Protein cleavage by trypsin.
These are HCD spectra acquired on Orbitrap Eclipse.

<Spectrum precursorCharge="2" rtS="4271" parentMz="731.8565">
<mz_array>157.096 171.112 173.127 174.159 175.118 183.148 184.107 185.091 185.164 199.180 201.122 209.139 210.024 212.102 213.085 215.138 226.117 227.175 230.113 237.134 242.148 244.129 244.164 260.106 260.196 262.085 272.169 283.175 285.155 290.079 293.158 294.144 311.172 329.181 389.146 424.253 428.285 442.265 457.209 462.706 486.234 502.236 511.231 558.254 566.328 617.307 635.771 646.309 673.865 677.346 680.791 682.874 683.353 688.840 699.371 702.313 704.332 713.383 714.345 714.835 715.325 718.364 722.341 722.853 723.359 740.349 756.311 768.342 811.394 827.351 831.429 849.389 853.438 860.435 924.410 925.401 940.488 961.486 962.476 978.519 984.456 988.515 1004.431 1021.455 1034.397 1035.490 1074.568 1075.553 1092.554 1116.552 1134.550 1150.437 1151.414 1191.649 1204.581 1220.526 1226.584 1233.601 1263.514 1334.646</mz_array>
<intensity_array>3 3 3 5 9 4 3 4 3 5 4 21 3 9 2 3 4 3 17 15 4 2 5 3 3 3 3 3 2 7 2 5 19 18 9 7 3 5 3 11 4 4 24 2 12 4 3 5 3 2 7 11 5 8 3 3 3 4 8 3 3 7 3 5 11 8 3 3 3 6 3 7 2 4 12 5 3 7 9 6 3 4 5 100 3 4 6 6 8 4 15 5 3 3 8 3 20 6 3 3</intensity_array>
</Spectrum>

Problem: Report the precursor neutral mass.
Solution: 1461.698 Da, where the mass equals 2 times (m/z − 1.00728).

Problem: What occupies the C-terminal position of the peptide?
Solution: R, that is, arginine.

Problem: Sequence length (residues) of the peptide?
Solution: Peptide length = 12 residues.

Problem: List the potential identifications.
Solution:
* QTVIPPPMC[+57.0215]TYR | 0.99

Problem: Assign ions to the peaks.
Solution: 173.127 internal-TV-CO; 175.118 y1; 201.122 internal-TV; 212.102 b2-H2O; 213.085 b2-NH3; 230.113 b2; 262.085 internal-C[+57.0215]T; 311.172 b3-H2O; 329.181 b3; 424.253 b4-H2O; 442.265 b4; 462.706 y7^2+; 511.231 y8^2+; 617.307 y10^2+; 722.853 p-H2O^2+; 827.351 y6; 924.410 y7; 1004.431 y8-NH3; 1021.455 y8; 1134.550 y9; 1233.601 y10; 1334.646 y11

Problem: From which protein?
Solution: Elongator complex protein 1 (Elp1, G3H9F5), residues 406 to 417.

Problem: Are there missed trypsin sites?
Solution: None present.